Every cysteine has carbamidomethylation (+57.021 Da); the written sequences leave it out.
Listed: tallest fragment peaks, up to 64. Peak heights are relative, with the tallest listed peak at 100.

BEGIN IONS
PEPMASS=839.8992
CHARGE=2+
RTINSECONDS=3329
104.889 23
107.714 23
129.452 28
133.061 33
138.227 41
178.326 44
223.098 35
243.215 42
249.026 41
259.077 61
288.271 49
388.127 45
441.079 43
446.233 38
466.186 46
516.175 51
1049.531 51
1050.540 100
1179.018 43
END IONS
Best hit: [Gln->pyro-Glu]-QM[Oxidation]QEIHRHALNM[Oxidation]R, very likely, 90%
Modifications: cyclisation to pyroglutamate on the N-terminus, oxidation on M2 and oxidation on M12 | Elemental formula: C68H111N25O21S2 | Explained intensity: 25% | Bonds covered: 3 of 12 | Protein match: Kelch-like protein 11 (KLHL11, Q9NVR0) | Protein positions: 687-699 | Species: Homo sapiens | Neutral mass: 1677.784 Da | Residues the ladder does not order: Q1-M2, Q3-E4, H6-R13
Peak annotations: [(1050.540, "y8"), (259.077, "b2"), (516.175, "b4")]

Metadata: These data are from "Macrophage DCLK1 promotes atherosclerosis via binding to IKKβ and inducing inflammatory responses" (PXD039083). The sample was sourced from Homo sapiens. Conditions of this sample: strain: HEK293T; material: cell lysate immunoprecipitate; genotype: Flag-DCLK1 overexpression; extract: co-immunoprecipitation. The digesting enzyme was trypsin. Acquisition details: instrument Q Exactive Plus, fragmentation HCD.